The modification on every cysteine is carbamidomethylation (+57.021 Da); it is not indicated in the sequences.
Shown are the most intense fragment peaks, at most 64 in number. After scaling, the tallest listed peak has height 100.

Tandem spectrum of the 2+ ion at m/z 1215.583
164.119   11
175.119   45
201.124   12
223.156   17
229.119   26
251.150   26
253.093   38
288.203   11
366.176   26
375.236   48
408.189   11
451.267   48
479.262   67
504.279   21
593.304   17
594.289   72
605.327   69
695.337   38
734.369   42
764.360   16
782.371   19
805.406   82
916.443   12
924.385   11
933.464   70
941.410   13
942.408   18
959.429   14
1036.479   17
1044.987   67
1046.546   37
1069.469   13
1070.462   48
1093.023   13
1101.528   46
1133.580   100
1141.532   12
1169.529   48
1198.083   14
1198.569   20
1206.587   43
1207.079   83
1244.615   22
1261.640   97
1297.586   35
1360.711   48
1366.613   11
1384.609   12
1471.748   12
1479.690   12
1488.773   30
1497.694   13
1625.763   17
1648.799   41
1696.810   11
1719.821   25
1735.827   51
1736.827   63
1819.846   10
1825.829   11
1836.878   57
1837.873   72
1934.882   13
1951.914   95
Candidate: VELHN[Deamidated]TSCQVQSLQAETESLR
Confidence: fairly high, 95%
Backbone bonds with an ion: 19 of 20; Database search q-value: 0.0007; Protein: Phakinin (BFSP2, Q13515); Position in protein: 319-339; Species: Homo sapiens; Order not shown by the fragments: V1-E2
Fragment matches: 175.119 y1 | 288.203 y2 | 375.236 y3 | 504.279 y4 | 605.327 y5 | 734.369 y6 | 805.406 y7 | 933.464 y8 | 1046.546 y9 | 1133.580 y10 | 1261.640 y11 | 1360.711 y12 | 1488.773 y13 | 1648.799 y14 | 1735.827 y15 | 1836.878 y16 | 1951.914 y17 | 1044.987 y18^2 | 1101.528 y19^2 | 229.119 b2 | 479.262 b4 | 594.289 b5 | 695.337 b6 | 782.371 b7 | 942.408 b8 | 1070.462 b9 | 1169.529 b10 | 1297.586 b11 | 1384.609 b12 | 1497.694 b13 | 1625.763 b14 | 1696.810 b15 | 1825.829 b16 | 916.443 y8-NH3 | 1244.615 y11-NH3 | 1471.748 y13-NH3 | 1819.846 y16-NH3 | 1934.882 y17-NH3 | 1036.479 y18-NH3^2 | 1093.023 y19-NH3^2 | 764.360 b7-H2O | 924.385 b8-H2O | 1366.613 b12-H2O | 1479.690 b13-H2O | 201.124 a2 | 451.267 a4 | 1141.532 a10 | 1206.587 p-H2O^2 | 1207.079 p-NH3^2 | 223.156 internal-LH-CO | 251.150 internal-LH | 253.093 internal-HN[Deamidated] | 366.176 internal-LHN[Deamidated] | 1736.827 y15 M+1 | 1837.873 y16 M+1

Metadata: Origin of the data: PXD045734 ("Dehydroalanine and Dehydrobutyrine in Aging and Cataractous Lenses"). The analysed material came from Homo sapiens. Sample conditions: material: lens fiber cells; extract: urea-soluble fraction. Digestion of the proteins employed trypsin. Precursors were fragmented using HCD; instrument: Q Exactive.